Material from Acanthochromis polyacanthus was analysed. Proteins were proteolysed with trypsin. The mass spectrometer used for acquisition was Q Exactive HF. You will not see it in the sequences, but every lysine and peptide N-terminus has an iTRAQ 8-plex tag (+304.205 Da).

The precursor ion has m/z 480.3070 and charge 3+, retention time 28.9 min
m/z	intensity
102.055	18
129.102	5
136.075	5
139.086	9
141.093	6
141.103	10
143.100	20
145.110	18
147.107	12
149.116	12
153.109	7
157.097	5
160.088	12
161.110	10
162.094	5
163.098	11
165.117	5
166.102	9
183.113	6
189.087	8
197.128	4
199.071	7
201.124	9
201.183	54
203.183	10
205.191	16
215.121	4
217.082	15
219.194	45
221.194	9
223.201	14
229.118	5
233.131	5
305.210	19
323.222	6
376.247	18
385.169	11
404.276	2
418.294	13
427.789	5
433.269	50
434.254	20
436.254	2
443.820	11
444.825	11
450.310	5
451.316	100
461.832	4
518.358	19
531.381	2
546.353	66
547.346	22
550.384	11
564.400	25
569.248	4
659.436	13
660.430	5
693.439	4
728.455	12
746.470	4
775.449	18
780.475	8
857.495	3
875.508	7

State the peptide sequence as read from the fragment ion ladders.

Precursor: m/z 480.3070; charge: 3+; neutral mass: 1437.899 Da.

Series: y; read from: C-terminus; start: water plus a proton (19.018):
y1 451.316: +432.298 = K(+304.21)
y2 564.400: +113.084 = L/I
y3 693.439: +129.039 = E
y4 780.475: +87.036 = S
From the last y ion to the whole peptide (MH+): 658.43 = an unread stretch

The b-ion series, read from the N-terminus, with a start of 1.007 (one proton):
b1 376.247: +375.240 = A with the terminal +304.21
b2 433.269: +57.022 = G
b3 546.353: +113.084 = L/I
b4 659.436: +113.083 = L/I
b5 746.470: +87.034 = S
b6 875.508: +129.038 = E
Gap between the last b ion and the whole peptide (MH+, less water): 545.39 = a gap that may be K(+304.21) + L/I (this step gives no order)

AGLLSELK is the matched peptide, and its calculated mass is 1437.902 Da. The mass differences alone cannot distinguish L from I.

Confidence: confident
Identified fragments: 451.316 [y1], 564.400 [y2], 693.439 [y3], 780.475 [y4], 376.247 [b1], 433.269 [b2], 546.353 [b3], 659.436 [b4], 746.470 [b5], 875.508 [b6], 728.455 [b5-H2O], 857.495 [b6-H2O], 518.358 [a3], 102.055 [immonium E], 305.210 [intact tag]